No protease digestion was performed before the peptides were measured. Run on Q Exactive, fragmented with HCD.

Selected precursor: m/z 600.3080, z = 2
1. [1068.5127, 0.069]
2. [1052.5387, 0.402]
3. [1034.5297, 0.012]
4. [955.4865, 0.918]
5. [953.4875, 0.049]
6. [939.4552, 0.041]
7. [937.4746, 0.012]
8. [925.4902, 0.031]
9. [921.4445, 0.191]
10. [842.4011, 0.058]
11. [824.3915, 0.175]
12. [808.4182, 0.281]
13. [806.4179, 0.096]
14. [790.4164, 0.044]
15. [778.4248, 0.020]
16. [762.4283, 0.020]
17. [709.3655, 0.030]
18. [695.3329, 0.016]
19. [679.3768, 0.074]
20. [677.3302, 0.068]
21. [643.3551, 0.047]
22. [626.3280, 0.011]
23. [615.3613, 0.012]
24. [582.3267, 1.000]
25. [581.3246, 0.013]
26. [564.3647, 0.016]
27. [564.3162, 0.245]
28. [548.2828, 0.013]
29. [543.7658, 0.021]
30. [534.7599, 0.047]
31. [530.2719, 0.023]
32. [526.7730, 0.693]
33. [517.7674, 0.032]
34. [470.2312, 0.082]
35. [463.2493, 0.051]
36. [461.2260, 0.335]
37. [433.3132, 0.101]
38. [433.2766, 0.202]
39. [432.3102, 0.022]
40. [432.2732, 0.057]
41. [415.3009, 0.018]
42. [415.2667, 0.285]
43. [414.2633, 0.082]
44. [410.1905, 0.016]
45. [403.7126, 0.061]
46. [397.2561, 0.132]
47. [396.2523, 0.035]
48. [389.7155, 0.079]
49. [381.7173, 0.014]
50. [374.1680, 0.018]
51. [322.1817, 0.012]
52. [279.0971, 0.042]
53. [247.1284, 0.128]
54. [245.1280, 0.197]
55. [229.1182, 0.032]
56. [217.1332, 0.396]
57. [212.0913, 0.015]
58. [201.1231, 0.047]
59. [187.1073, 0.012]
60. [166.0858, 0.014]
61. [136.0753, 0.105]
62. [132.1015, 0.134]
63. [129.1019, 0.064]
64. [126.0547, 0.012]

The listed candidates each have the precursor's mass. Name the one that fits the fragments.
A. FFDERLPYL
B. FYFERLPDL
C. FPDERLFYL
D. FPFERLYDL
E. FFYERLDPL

The answer is D, FPFERLYDL. Series b and y, matched ions: 5 for A, 7 for B, 7 for C, 13 for D and 5 for E.

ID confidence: 99%
Assignments: 132.1015 y_1 +L | 247.1284 y_2 +D | 410.1905 y_3 +Y | 679.3768 y_5 +RL | 808.4182 y_6 +E | 955.4865 y_7 +F | 1052.5387 y_8 +P | 526.7730 y_8++ | 245.1280 b_2 +FP | 790.4164 b_6 | 953.4875 b_7 +Y | 1068.5127 b_8 +D | 534.7599 b_8++ | 229.1182 y_2-H2O | 937.4746 y_7-H2O | 1034.5297 y_8-H2O | 517.7674 y_8-H2O++ | 217.1332 a_2 | 762.4283 a_6 | 925.4902 a_7 | 279.0971 YD internal | 374.1680 PFE internal | 530.2719 PFER internal | 548.2828 RLYD internal | 643.3551 PFERL internal | 806.4179 PFERLY internal | 136.0753 immonium Y